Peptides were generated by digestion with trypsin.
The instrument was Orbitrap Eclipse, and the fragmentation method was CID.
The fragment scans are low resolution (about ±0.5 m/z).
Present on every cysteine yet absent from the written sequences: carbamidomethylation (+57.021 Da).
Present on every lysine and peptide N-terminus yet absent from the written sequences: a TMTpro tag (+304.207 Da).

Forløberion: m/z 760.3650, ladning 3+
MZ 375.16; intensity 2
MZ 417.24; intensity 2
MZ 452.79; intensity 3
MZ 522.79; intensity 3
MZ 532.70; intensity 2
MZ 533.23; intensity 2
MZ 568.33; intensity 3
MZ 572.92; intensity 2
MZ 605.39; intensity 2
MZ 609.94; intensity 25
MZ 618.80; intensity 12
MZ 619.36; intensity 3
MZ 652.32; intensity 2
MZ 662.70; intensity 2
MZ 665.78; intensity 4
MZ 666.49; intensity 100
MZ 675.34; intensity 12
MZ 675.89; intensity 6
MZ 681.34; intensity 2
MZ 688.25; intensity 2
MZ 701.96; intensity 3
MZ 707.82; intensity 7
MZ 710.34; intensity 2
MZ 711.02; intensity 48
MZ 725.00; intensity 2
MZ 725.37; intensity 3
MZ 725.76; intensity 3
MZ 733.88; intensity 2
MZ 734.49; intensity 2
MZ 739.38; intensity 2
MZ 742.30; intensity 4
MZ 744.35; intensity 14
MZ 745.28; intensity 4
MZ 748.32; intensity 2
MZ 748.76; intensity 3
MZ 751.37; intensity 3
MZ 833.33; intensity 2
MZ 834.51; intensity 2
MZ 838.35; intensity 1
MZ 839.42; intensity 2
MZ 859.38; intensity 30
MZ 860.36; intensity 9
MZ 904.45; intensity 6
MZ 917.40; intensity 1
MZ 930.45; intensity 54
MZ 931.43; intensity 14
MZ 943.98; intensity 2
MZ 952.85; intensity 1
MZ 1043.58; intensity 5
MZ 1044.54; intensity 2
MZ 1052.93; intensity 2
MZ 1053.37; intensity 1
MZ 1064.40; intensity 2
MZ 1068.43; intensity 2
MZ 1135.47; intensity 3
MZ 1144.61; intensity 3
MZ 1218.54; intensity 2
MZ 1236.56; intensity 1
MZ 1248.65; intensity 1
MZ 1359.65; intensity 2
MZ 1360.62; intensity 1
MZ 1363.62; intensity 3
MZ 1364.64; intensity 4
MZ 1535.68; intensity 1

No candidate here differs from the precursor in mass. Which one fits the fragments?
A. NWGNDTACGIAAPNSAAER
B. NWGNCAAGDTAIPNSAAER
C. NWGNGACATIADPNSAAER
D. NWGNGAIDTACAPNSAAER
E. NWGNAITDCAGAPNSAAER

Answer: C
How many b and y ions match? 8 for A, 11 for B, 18 for C, 11 for D and 10 for E.

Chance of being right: 99%
Peak assignments:
- 609.94: b9-H2O++
- 618.80: b9++
- 666.49: b10-H2O++
- 675.34: b10++
- 701.96: b11-H2O++
- 711.02: b11++
- 744.35: y7
- 745.28: y7 iso1
- 859.38: y8
- 860.36: y8 iso1
- 904.45: b6
- 930.45: y9
- 931.43: y9 iso1
- 943.98: b16-H2O++
- 1043.58: y10
- 1044.54: y10 iso1
- 1135.47: b8
- 1144.61: y11
- 1218.54: b9-H2O
- 1236.56: b9
- 1535.68: b12